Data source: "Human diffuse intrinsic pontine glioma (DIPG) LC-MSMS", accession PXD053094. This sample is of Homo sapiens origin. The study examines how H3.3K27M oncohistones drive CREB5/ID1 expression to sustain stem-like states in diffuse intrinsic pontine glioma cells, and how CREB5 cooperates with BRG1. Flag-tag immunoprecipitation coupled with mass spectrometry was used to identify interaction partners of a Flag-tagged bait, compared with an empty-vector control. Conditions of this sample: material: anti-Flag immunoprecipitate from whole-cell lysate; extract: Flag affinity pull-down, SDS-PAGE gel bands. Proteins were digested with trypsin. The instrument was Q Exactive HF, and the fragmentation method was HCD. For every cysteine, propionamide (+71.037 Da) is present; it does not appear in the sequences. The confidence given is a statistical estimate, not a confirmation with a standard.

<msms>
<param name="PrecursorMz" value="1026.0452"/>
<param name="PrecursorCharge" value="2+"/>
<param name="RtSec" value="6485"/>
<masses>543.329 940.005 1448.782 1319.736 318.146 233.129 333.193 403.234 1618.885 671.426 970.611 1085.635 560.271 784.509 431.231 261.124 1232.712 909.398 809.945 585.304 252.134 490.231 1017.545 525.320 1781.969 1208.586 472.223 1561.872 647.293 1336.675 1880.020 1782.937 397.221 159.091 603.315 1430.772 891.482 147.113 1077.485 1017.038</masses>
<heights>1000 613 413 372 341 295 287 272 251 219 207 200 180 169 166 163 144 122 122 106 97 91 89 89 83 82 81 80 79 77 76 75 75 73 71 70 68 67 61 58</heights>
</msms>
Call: ATPYGIESFDSVLKPLWK
P(correct): 0.99
Alternative assignments: none in contention
Modifications: none
Theoretical neutral mass: 2050.0775 Da
Precursor error: -0.8 ppm
Bond coverage: 14 of 17
Precursor neutral mass: 2050.076 Da
Specificity: one end was not made by the enzyme
Ion assignments: 147.113 -> y1+, 159.091 -> immonium W, 233.129 -> internal-PY-CO, 252.134 -> b3-H2O+, 261.124 -> internal-PY, 318.146 -> internal-PYG, 333.193 -> y2+, 431.231 -> internal-PYGI, 472.223 -> b5-H2O+, 490.231 -> b5+, 525.320 -> y4-H2O+, 543.329 -> y4+, 560.271 -> internal-PYGIE, 585.304 -> b6-H2O+, 603.315 -> b6+, 671.426 -> y5+, 784.509 -> y6+, 809.945 -> y14++, 891.482 -> y15++, 940.005 -> y16++, 970.611 -> y8+, 1017.038 -> parent-H2O++, 1017.545 -> parent-NH3++, 1085.635 -> y9+, 1232.712 -> y10+, 1319.736 -> y11+, 1430.772 -> y12-H2O+, 1448.782 -> y12+, 1561.872 -> y13+, 1618.885 -> y14+, 1781.969 -> y15+